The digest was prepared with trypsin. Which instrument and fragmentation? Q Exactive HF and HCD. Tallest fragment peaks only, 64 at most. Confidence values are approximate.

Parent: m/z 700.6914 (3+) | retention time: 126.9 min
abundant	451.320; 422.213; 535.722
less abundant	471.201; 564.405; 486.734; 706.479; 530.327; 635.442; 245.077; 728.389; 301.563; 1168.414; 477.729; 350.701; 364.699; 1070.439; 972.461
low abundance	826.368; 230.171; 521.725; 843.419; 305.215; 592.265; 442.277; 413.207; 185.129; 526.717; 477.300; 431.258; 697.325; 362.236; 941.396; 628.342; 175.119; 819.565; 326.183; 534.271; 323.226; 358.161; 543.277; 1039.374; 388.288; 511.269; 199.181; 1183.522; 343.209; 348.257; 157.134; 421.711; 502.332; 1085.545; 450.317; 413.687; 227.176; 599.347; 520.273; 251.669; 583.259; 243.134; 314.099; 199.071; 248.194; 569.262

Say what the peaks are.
{"451.32": "y(1)", "564.41": "y(2)", "635.44": "y(3)", "706.48": "y(4)", "819.57": "y(5)", "362.24": "b(1)", "1039.37": "b(6)", "1168.41": "b(7)", "431.26": "b(2)-98", "530.33": "b(3)-98", "697.33": "b(4)-98", "826.37": "b(5)-98", "941.40": "b(6)-98", "1070.44": "b(7)-98", "1183.52": "b(8)-98", "358.16": "int. DEL", "305.22": "intact tag"}

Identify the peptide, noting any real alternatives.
{"(tmtpro)-GS(ph)VS(ph)EDELIAAIK(tmtpro)": "99%"}

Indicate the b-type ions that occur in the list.
b1, b6 and b7.

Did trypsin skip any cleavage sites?
The peptide contains none.

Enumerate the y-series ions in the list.
y1, y2, y3, y4 and y5.